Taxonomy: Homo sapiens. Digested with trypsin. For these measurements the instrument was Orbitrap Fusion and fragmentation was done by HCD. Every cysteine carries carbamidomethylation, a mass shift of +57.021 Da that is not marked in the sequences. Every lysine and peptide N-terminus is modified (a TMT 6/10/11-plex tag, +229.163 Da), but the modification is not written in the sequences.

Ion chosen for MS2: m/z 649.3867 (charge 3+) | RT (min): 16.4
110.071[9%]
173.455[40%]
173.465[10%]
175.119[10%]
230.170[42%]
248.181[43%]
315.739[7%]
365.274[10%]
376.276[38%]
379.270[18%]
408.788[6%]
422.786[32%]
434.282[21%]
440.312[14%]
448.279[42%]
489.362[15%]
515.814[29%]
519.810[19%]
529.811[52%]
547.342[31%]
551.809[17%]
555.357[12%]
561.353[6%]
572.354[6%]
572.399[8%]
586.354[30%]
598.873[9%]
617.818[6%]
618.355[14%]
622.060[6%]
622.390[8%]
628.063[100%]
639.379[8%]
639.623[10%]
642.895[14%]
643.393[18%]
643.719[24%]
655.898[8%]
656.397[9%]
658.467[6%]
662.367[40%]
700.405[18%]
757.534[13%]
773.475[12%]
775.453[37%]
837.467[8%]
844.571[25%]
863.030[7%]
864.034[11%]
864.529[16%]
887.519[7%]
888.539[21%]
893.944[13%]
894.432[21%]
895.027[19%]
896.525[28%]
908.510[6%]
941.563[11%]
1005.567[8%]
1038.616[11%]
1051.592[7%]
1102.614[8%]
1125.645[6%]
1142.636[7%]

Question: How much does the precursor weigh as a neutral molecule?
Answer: Evaluating 3 × (m/z − 1.00728) gives 1945.138 Da.

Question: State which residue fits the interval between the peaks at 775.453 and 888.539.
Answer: Observed 113.086, residue mass 113.084, matched to leucine or isoleucine (L/I).

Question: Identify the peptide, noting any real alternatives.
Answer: KGNHYILN[Deamidated]GNK
Estimated confidence: almost certain, 99%

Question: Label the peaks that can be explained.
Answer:
m/z 376.276: y_1
m/z 547.342: y_3
m/z 662.367: y_4
m/z 775.453: y_5
m/z 888.539: y_6
m/z 1051.592: y_7
m/z 448.279: b_4++
m/z 529.811: b_5++
m/z 586.354: b_6++
m/z 642.895: b_7++
m/z 700.405: b_8++
m/z 110.071: imm(H)
m/z 230.170: tag ion
m/z 643.393: b_7++ M+1